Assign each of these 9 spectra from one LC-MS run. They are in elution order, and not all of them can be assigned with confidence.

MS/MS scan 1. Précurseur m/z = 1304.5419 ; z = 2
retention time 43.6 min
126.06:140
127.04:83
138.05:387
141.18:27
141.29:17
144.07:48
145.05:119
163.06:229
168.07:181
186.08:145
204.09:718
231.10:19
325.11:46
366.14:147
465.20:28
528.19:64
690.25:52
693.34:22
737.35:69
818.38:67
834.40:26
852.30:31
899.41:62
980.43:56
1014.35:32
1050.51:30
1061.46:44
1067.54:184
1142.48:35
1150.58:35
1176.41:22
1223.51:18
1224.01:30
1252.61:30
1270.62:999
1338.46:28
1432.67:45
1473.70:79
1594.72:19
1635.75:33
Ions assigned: 231.10 b2 +TE, 465.20 b4 +YA, 834.40 b8, 138.05 oxonium HexNAc fragment, 144.07 oxonium HexNAc fragment, 168.07 oxonium HexNAc-2H2O, 186.08 oxonium HexNAc-H2O, 204.09 oxonium HexNAc, 366.14 oxonium HexHexNAc, 528.19 oxonium Hex2HexNAc, 737.35 Y2++, 818.38 Y3++, 899.41 Y4++, 980.43 Y5++, 1067.54 Y0, 1270.62 Y1, 1473.70 Y2, 1635.75 Y3
Call: TEYAIAN[+1540.5285]ASK (prob. 90%)
Formula: C104H170N14O62; Backbone bonds with an ion: 3 of 9

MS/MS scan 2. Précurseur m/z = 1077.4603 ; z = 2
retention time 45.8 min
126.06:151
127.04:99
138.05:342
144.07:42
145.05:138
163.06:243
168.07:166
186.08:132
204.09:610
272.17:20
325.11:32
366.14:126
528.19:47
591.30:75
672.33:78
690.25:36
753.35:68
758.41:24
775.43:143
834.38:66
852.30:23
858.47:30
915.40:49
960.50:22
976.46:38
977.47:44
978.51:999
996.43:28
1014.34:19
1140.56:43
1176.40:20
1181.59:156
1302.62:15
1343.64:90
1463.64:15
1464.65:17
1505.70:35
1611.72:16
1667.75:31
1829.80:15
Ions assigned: no ion series assigned
Call: unassigned

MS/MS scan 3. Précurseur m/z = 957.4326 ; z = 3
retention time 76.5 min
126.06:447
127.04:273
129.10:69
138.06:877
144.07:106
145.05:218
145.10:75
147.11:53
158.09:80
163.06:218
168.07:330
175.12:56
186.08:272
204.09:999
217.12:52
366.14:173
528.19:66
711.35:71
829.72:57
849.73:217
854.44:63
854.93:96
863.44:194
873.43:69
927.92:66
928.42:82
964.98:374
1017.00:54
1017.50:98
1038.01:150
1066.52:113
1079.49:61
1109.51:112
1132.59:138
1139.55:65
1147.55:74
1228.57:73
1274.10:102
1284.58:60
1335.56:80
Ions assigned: no ion series assigned
Call: not identified

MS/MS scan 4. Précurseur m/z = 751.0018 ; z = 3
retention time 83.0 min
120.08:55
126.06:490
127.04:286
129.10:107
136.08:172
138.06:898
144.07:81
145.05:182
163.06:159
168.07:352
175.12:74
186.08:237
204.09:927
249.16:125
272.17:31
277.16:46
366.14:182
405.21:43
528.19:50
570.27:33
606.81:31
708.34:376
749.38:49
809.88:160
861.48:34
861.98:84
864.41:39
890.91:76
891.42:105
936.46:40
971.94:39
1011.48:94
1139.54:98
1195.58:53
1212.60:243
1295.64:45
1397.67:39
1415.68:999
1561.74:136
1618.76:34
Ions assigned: 175.12 y1 +R, 936.46 y8, 277.16 b2 +YL, 405.21 b3 +Q, 249.16 a2, 138.06 oxonium HexNAc fragment, 144.07 oxonium HexNAc fragment, 168.07 oxonium HexNAc-2H2O, 186.08 oxonium HexNAc-H2O, 204.09 oxonium HexNAc, 366.14 oxonium HexHexNAc, 528.19 oxonium Hex2HexNAc, 606.81 Y0++, 708.34 Y1++, 809.88 Y2++, 890.91 Y3++, 971.94 Y4++, 1212.60 Y0, 1415.68 Y1, 1561.74 Y1+Fuc, 1618.76 Y2, 120.08 immonium F, 136.08 immonium Y, 891.42 Y3++ M+1
Call: YLQFDN[+1038.3751]GTVR (prob. 90%)
Formula: C94H147N17O46; Backbone bonds with an ion: 3 of 9

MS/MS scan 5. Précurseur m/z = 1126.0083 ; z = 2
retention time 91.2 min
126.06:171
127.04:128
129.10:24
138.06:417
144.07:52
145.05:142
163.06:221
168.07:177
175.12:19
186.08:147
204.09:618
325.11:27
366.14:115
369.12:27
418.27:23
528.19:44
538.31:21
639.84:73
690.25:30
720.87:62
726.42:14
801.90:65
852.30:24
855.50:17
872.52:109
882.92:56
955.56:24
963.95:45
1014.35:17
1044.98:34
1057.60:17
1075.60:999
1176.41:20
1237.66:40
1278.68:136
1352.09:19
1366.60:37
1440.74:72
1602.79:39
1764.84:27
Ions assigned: 418.27 y4, 726.42 b7, 129.10 y1-H2O, 538.31 b5-H2O, 138.06 oxonium HexNAc fragment, 144.07 oxonium HexNAc fragment, 168.07 oxonium HexNAc-2H2O, 186.08 oxonium HexNAc-H2O, 204.09 oxonium HexNAc, 366.14 oxonium HexHexNAc, 528.19 oxonium Hex2HexNAc, 639.84 Y2++, 720.87 Y3++, 801.90 Y4++, 872.52 Y0, 882.92 Y5++, 1075.60 Y1, 1278.68 Y2, 1440.74 Y3, 1602.79 Y4, 1764.84 Y5
Call: NLN[+1378.4757]ITGLK (prob. 90%)
Formula: C90H155N13O52; Backbone bonds with an ion: 2 of 7

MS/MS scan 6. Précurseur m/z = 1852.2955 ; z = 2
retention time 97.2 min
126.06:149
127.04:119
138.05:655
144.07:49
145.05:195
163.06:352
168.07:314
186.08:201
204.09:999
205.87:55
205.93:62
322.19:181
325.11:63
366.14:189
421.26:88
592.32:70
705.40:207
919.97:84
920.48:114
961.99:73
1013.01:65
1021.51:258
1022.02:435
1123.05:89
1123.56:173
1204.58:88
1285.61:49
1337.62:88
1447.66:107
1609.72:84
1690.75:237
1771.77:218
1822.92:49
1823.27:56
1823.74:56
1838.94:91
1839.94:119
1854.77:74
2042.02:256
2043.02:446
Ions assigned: 322.19 b3 +AIH, 421.26 b4 +V, 592.32 b6 +GN, 705.40 b7 +L, 138.05 oxonium HexNAc fragment, 144.07 oxonium HexNAc fragment, 168.07 oxonium HexNAc-2H2O, 186.08 oxonium HexNAc-H2O, 204.09 oxonium HexNAc, 366.14 oxonium HexHexNAc, 919.97 Y0++, 1021.51 Y1++, 1123.05 Y2++, 1838.94 Y0, 2042.02 Y1, 920.48 Y0++ M+1, 1022.02 Y1++ M+1, 1123.56 Y2++ M+1, 1839.94 Y0 M+1, 2043.02 Y1 M+1
Call: AIHVGNLPFNN[+1864.6342]GTEVEK (prob. 90%)
Formula: C151H243N25O81; Backbone bonds with an ion: 4 of 16; From protein: Carboxypeptidase (101740973, A0A8R1WLE0); Position in protein: 335-351

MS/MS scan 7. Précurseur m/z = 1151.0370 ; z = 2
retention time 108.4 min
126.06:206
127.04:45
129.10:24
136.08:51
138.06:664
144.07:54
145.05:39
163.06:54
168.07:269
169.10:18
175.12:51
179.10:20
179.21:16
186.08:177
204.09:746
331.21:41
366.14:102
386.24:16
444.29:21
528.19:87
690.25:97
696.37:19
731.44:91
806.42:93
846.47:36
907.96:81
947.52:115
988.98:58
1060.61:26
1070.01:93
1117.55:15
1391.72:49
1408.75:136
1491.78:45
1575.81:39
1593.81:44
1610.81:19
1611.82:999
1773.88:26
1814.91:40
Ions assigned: 175.12 y1 +R, 331.21 y3 +GV, 444.29 y4 +I, 731.44 y7 +SSI, 846.47 y8 +D, 947.52 y9 +T, 1060.61 y10 +I, 1117.55 b11-H2O, 138.06 oxonium HexNAc fragment, 144.07 oxonium HexNAc fragment, 168.07 oxonium HexNAc-2H2O, 186.08 oxonium HexNAc-H2O, 204.09 oxonium HexNAc, 366.14 oxonium HexHexNAc, 528.19 oxonium Hex2HexNAc, 806.42 Y1++, 907.96 Y2++, 988.98 Y3++, 1070.01 Y4++, 1408.75 Y0, 1611.82 Y1, 1814.91 Y2, 136.08 immonium Y
Call: YAN[+892.3172]ITDSSIIGVR (prob. 90%)
Formula: C95H157N19O46; Backbone bonds with an ion: 7 of 12

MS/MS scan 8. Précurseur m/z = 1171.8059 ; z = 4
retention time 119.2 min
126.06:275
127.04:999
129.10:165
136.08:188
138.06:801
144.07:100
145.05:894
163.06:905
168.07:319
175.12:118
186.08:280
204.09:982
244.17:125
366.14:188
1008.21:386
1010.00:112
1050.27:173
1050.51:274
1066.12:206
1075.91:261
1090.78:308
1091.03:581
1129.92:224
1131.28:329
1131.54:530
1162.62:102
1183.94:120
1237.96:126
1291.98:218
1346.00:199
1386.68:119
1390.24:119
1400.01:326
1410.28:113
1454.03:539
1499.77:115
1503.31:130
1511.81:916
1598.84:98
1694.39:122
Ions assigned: no ion series assigned
Call: unidentified

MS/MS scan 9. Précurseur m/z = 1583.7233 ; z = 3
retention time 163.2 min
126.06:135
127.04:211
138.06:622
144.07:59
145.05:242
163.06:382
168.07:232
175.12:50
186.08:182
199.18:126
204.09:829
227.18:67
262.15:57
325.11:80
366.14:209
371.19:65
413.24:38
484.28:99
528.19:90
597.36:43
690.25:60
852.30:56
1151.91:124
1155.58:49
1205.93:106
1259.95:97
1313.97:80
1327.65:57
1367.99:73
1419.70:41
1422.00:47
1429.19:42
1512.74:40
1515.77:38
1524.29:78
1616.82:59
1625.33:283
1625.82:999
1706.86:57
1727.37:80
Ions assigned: no ion series assigned
Call: unidentified

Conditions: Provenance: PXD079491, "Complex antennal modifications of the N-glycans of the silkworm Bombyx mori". The sample under study is from Bombyx mori. Proteolysis was carried out with trypsin. The peptide ions were fragmented by HCD; the mass spectrometer was Q Exactive HF.